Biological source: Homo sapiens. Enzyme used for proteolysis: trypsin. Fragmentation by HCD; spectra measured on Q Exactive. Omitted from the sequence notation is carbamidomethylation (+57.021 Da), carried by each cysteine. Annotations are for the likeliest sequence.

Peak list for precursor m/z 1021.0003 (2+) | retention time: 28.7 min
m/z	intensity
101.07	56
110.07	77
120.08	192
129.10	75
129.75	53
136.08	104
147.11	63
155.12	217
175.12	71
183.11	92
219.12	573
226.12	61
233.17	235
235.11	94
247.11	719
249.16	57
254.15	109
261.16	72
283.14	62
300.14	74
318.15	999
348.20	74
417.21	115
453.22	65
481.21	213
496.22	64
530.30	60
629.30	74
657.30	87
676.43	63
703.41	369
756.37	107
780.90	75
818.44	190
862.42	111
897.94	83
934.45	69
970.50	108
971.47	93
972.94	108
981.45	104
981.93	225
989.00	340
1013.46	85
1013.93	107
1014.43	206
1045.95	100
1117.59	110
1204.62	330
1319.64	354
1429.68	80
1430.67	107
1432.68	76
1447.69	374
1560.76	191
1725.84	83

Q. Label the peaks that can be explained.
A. 147.11 y1, 703.41 y6, 818.44 y7, 1117.59 y10, 1204.62 y11, 1319.64 y12, 1447.69 y13, 780.90 y14++, 862.42 y15++, 897.94 y16++, 247.11 b2, 318.15 b3, 481.21 b4, 129.10 y1-H2O, 1429.68 y13-H2O, 1430.67 y13-NH3, 183.11 b2-CH4SO, 254.15 b3-CH4SO, 300.14 b3-H2O, 417.21 b4-CH4SO, 219.12 a2, 453.22 a4, 989.00 p-CH4SO++, 235.11 int(AY), 101.07 imm(Q), 136.08 imm(Y)

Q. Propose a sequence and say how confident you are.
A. M(ox)VAYLQDSALDDERLASK
Assignment confidence: high